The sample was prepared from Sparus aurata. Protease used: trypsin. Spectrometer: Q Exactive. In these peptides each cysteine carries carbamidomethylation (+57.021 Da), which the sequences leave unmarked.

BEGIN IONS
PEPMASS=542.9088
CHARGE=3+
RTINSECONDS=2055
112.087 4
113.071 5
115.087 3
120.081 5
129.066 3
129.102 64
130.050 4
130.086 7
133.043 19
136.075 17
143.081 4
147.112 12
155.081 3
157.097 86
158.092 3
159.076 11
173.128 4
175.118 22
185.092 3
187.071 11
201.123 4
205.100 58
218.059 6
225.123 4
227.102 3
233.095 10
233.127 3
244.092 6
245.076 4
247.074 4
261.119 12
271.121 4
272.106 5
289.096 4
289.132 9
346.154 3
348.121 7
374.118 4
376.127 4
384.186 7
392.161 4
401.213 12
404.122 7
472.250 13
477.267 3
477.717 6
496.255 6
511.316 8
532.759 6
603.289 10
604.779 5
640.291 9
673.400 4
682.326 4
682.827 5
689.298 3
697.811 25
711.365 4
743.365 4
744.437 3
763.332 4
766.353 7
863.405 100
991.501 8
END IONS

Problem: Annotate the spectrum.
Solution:
112.087  immonium R-NH3
129.066  int. AG
133.043  immonium C(cam)
136.075  immonium Y
158.092  y1-NH3
159.076  int. DA-CO
175.118  y1
187.071  int. DA
205.100  a2
218.059  int. GC
227.102  int. PE
233.095  b2
244.092  int. DAG
247.074  int. MD
289.096  int. AGC
289.132  int. CK
346.154  int. GCK
348.121  b3
384.186  y3-NH3
392.161  int. PYM
401.213  y3
404.122  int. DAGC
472.250  y4
496.255  y8²⁺
603.289  y5
604.779  y10²⁺
689.298  y12-NH3²⁺
697.811  y12²⁺
763.332  y13²⁺
766.353  y6
863.405  y7
991.501  y8

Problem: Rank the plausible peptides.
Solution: TMDAGCKPYMAPER (confidence 99%)

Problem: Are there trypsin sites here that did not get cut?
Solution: Zero missed sites.

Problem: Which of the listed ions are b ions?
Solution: b2 and b3.

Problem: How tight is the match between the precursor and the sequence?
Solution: Theoretical m/z = 542.9073, thus error = +2.8 ppm.